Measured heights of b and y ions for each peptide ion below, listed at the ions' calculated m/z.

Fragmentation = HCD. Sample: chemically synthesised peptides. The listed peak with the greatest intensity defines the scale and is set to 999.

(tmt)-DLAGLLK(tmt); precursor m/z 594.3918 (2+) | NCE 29
(345.197 979) b1
(376.276 779) y1
(458.281 599) b2
(489.360 509) y2
(529.318 759) b3
(586.340 200) b4
(602.444 200) y3
(659.465 999) y4
(699.424 589) b5
(730.502 709) y5
(812.508 390) b6
(843.586 609) y6

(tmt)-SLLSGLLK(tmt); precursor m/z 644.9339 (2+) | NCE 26
(317.202 330) b1
(376.276 579) y1
(430.286 559) b2
(489.360 420) y2
(543.370 879) b3
(630.402 569) b4
(659.465 579) y4
(687.424 140) b5
(746.497 999) y5
(800.508 460) b6
(859.581 509) y6
(913.592 480) b7
(972.665 260) y7

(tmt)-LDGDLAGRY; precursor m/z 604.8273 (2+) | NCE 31
(182.081 60) y1
(343.254 100) b1
(395.204 20) y3
(458.281 380) b2
(466.241 20) y4
(514.290 290) b8^2
(515.303 40) b3
(579.325 729) y5
(630.330 999) b4
(694.352 20) y6
(743.414 310) b5
(751.373 460) y7
(814.451 230) b6
(866.400 180) y8
(871.472 120) b7

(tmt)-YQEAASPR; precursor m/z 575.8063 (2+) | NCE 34
(175.119 999) y1
(272.172 230) y2
(359.204 70) y3
(393.234 190) b1
(430.241 60) y4
(501.278 410) y5
(521.292 190) b2
(630.321 140) y6
(650.335 400) b3
(721.372 430) b4
(758.379 260) y7
(792.409 490) b5
(879.441 490) b6

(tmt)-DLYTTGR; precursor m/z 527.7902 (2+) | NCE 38
(175.119 669) y1
(232.140 110) y2
(333.188 120) y3
(345.197 999) b1
(434.236 120) y4
(458.281 649) b2
(597.299 190) y5
(621.345 619) b3
(710.383 799) y6
(722.392 380) b4
(823.440 150) b5
(880.461 140) b6